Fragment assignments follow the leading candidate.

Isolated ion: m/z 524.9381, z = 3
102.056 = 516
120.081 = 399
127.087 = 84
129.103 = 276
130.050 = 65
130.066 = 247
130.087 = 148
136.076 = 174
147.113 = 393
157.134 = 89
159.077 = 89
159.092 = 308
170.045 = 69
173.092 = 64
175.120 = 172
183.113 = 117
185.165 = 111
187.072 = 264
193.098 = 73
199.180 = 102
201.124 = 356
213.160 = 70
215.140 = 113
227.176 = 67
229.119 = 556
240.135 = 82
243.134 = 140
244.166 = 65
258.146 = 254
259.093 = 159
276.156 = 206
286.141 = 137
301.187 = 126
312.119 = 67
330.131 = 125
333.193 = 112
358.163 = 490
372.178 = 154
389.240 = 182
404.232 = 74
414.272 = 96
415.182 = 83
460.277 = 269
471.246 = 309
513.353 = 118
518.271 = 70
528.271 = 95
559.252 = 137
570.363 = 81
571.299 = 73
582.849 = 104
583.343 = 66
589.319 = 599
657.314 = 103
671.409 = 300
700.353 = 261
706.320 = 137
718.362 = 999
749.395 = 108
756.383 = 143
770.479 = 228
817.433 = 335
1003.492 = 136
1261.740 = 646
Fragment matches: [(102.056, "imm(E)"), (129.103, "y1-18"), (130.087, "y1-17"), (147.113, "y1"), (159.077, "internal GE-28"), (185.165, "internal LV-28"), (187.072, "internal GE"), (201.124, "a2"), (213.160, "internal LV"), (215.140, "internal EL-28"), (229.119, "b2"), (243.134, "internal EL"), (258.146, "y2-18"), (259.093, "internal EE"), (276.156, "y2"), (286.141, "internal VGE"), (312.119, "internal EEA-18"), (330.131, "internal EEA"), (358.163, "b3"), (372.178, "internal EEL"), (389.240, "y3"), (415.182, "internal GEVE"), (460.277, "y4"), (471.246, "b4"), (589.319, "y5"), (700.353, "y6-18"), (718.362, "y6"), (756.383, "b7"), (817.433, "y7"), (1003.492, "y9")]
Best match: VEELVGEVEEALEK - confident
Modified residues: none; Formula: C68H113N15O27; Precursor error: -0.4 ppm; Backbone bonds with an ion: 11 of 13; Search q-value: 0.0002; Protein match: t-SNARE coiled-coil homology domain-containing protein (Tb08.29O4.570, Q57VM3); Position in protein: 5-18; Taxon: Trypanosoma brucei; Residues whose order the peaks leave open: V1-E2, G6-E7

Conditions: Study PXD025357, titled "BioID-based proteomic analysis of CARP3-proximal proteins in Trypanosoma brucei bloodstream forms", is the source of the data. Sample: Trypanosoma brucei. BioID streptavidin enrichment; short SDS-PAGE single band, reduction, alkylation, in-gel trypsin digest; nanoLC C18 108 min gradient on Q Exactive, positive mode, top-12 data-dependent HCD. Conditions of this sample: material: cells; time: bloodstream form. Digest: trypsin. Note that the instrument was Q Exactive. Fragment m/z values are singly charged equivalents where a charge could be assigned, and as recorded otherwise.